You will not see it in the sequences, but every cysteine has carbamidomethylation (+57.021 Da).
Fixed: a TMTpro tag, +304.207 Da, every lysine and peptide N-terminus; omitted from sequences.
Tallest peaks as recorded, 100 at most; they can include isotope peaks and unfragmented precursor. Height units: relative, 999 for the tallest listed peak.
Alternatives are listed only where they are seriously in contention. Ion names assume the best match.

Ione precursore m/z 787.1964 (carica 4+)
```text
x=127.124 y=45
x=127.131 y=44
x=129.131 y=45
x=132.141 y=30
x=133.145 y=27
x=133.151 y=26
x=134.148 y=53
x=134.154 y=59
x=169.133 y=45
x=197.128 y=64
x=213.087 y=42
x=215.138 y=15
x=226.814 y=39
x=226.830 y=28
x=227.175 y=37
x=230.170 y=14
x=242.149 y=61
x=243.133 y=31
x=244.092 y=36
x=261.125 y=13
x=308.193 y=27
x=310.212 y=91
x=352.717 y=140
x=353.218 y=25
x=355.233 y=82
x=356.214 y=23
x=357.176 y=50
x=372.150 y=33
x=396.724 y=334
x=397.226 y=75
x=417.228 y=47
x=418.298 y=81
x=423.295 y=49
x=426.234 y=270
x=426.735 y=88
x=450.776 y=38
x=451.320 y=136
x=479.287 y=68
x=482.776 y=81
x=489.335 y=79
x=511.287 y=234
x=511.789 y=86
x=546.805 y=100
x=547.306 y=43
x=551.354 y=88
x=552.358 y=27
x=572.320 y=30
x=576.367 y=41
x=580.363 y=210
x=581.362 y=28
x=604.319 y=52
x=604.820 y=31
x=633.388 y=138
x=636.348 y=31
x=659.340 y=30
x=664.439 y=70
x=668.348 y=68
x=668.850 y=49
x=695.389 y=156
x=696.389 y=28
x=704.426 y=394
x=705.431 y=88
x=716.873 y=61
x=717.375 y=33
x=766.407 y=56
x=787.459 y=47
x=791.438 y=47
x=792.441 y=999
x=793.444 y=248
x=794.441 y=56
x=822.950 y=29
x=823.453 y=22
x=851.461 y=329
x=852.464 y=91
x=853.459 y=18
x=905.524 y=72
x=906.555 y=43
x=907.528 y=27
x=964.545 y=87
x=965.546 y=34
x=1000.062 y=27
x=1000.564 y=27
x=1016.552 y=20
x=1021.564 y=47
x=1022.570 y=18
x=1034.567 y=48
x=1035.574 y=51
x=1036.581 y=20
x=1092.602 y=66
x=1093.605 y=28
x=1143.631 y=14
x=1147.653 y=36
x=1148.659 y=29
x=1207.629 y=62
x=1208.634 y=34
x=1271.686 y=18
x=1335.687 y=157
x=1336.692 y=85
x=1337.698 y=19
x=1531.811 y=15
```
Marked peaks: tag reporter (127.124), tag reporter (127.131), tag reporter (129.131), tag reporter (132.141), tag reporter (133.145), tag reporter (133.151), tag reporter (134.148), tag reporter (134.154), internal PV-28 (169.133), internal PV (197.128), internal PD (213.087), internal LE-28 (215.138), internal IL (227.175), internal LQ (242.149), internal LE (243.133), internal DQ (244.092), internal M(ox)L (261.125), internal PVI (310.212), internal ILQ (355.233), internal LGAD (357.176), internal GADQ (372.150), y4^2+ (396.724), y4^2+ isotope (397.226), b1 (418.298), internal PVIL (423.295), y1 (451.320), b2 (489.335), internal PVILQ (551.354), internal PVILQ isotope (552.358), b3 (576.367), y2 (580.363), y2 isotope (581.362), b4 (633.388), internal PVILQL (664.439), y3 (695.389), y3 isotope (696.389), b5 (704.426), b5 isotope (705.431), b6-64 (787.459), y4 (792.441), y4 isotope (793.444), y4 2nd isotope (794.441), b6 (851.461), b6 isotope (852.464), y5 (905.524), b7 (964.545), b7 isotope (965.546), y6-18 (1016.552), b8 (1021.564), b8 isotope (1022.570), y6 (1034.567), y6 isotope (1035.574), y6 2nd isotope (1036.581), b9 (1092.602), b9 isotope (1093.605), b10-64 (1143.631), y7 (1147.653), y7 isotope (1148.659), b10 (1207.629), b10 isotope (1208.634), b11-64 (1271.686), b11 (1335.687), b11 isotope (1336.692), b11 2nd isotope (1337.698), b13 (1531.811)
Sequences that fit:
1. IASGAM(ox)LGADQPVILQLLEIPDEK 99%
Mods: oxidation on M6 | Calculated mass: 3144.7601 Da | Intensity explained: 74% | Backbone bonds with an ion: 19 of 23 | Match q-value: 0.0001 | Neutral mass: 3144.756 Da | Order not shown by the fragments: P12-V13, I14-L17

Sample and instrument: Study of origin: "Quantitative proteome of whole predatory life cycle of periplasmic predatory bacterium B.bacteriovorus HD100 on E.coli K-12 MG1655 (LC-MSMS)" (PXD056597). The sample is from Bdellovibrio bacteriovorus HD100. The sample: strain: HD100 and K-12 MG1655; material: cell pellet; genotype: wild type; medium: Ca/HEPES buffer. Protein digestion was performed with trypsin. Instrument = Orbitrap Fusion Lumos.